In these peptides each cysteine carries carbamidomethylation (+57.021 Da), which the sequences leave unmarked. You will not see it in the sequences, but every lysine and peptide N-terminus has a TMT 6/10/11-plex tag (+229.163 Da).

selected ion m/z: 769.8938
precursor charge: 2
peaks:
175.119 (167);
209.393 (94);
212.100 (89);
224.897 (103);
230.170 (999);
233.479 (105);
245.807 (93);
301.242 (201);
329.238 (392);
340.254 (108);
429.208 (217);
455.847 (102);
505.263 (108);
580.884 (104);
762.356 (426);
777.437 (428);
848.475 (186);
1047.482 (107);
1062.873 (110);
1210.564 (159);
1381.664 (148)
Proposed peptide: VYGIDAMNPSSR
Match confidence: strong, 85%
Competing matches: another sequence or form, very weak, 15%
Chemical formula: C63[13C]4H108N17[15N]O21S
Theoretical neutral mass: 1537.7762 Da
Error: -2.0 ppm
Matched intensity: 74%
Cleavages seen: 5 of 11
Precursor neutral mass: 1537.773 Da
Specificity: one end was not made by the enzyme
Interpreted peaks:
intact tag 230.170
b5 777.437
y7 762.356
b1 329.238
y4-NH3 429.208
a1 301.242
b6 848.475
y1 175.119
y11 1210.564
y10 1047.482

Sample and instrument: The analysed material came from Homo sapiens. The sample: material: lysate mix of HEK293, K-562, HepG2 cells and placenta; method: kinobeads pull-down, TMT labelled. Proteins were subjected to digestion with trypsin.